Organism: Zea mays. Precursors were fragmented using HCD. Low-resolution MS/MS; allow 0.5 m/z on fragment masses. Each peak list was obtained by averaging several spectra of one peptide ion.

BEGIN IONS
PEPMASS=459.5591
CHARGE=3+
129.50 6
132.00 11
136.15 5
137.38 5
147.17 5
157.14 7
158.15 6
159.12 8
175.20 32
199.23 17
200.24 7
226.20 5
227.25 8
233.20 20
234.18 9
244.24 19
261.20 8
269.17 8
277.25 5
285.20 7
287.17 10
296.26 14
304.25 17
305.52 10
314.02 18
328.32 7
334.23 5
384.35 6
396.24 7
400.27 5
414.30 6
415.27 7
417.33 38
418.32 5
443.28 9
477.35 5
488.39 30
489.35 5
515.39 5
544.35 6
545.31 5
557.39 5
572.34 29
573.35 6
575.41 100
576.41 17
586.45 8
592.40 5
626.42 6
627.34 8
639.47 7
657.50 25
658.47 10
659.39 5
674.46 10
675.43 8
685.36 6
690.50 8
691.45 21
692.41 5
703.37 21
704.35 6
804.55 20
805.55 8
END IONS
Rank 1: GTHFEMVSAIER
Conf.: 0.99
Chemical formula: C59H93N17O19S
Order not fixed by the main ion series: G1-T2
Fragment annotation: 575.41 = y5 | 417.33 = y3 | 175.20 = y1 | 488.39 = y4 | 572.34 = b5 | 703.37 = b6 | 304.25 = y2 | 576.41 = y5 iso1 | 296.26 = b3 | 674.46 = y6 | 443.28 = b4 | 159.12 = b2 | 544.35 = a5 | 704.35 = b6 iso1 | 685.36 = b6-H2O | 573.35 = b5 iso1 | 489.35 = y4 iso1 | 418.32 = y3 iso1 | 557.39 = y5-H2O | 400.27 = y3-NH3